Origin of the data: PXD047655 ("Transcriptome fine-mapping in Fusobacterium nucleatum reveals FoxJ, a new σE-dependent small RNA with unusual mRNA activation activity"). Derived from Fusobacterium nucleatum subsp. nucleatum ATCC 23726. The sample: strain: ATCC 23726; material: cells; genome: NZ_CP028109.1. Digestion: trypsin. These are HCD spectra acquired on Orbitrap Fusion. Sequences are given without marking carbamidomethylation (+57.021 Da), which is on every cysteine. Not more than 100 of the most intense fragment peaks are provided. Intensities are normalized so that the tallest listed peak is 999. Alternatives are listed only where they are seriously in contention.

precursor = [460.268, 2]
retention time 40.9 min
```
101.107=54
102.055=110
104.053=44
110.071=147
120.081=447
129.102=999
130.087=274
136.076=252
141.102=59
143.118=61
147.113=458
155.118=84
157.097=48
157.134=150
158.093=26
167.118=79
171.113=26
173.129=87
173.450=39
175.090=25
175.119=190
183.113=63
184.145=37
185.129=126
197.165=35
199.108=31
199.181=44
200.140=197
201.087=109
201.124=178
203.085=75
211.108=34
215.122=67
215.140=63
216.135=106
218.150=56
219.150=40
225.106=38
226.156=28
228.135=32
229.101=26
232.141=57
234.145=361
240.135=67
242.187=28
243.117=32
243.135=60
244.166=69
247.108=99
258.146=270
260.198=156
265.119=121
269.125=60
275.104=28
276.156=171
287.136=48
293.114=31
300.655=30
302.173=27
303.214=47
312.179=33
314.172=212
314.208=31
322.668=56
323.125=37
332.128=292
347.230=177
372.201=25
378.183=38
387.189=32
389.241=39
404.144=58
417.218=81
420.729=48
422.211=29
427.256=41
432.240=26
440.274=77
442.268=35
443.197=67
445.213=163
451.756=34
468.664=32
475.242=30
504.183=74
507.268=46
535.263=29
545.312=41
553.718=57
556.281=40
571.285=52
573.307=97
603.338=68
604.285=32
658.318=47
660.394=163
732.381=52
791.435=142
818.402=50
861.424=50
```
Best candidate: KMAEIISK
Assignment confidence: 0.99
PTMs: none
Monoisotopic mass: 918.5208 Da
Intensity explained: 41%
Source protein: DUF5105 domain-containing protein (HMPREF0397_0338, D5RAV3)
Protein positions: 53-60
Organism: Fusobacterium nucleatum
Peak assignments: a1 at 101.107 | imm. E at 102.055 | imm. M at 104.053 | y1-H2O at 129.102 | y1-NH3 at 130.087 | y1 at 147.113 | y2-H2O at 216.135 | y2 at 234.145 | b2-NH3 at 243.117 | AEI internal at 314.172 | IIS internal at 314.208 | MAE internal at 332.128 | y3 at 347.230 | AEII internal at 427.256 | b4-NH3 at 443.197 | MAEI internal at 445.213 | parent-NH3^2 at 451.756 | a5 at 545.312 | b5-NH3 at 556.281 | b5 at 573.307 | y6 at 660.394 | y7 at 791.435
Likely also present: NIEYEEYHRK (3+), giving b2 at 228.135 | y2 at 303.214 | y3 at 440.274 | y4 at 603.338 | y5 at 732.381 | y6 at 861.424